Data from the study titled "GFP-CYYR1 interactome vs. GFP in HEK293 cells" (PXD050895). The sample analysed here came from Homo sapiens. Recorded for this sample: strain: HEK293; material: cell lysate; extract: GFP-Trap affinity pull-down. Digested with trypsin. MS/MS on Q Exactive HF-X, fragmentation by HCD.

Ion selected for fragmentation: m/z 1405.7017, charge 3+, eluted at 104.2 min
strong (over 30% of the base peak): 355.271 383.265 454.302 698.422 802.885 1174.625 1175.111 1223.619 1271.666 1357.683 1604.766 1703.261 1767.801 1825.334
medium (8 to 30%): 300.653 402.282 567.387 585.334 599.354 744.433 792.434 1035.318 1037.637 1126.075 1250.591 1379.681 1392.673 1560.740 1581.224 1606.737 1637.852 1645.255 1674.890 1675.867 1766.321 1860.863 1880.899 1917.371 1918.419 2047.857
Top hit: VLGILAMIDEGETDWKVIAINVDDPDAANYNDINDVKR
Conf.: probable, 90%
Lower-ranked matches: none found
Precursor mass error: -0.2 ppm; Matched intensity: 34%; Backbone bonds with an ion: 10 of 37; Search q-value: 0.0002; Taxon: Homo sapiens
Identified fragments:
- y14, 1604.766
- y14++, 802.885
- b12-H2O, 1223.619
- a4, 355.271
- b4, 383.265
- b7, 698.422
- y12, 1392.673
- y3, 402.282
- y10, 1250.591
- b6, 567.387
- y24++, 1379.681
- y6, 744.433
- y29++, 1645.255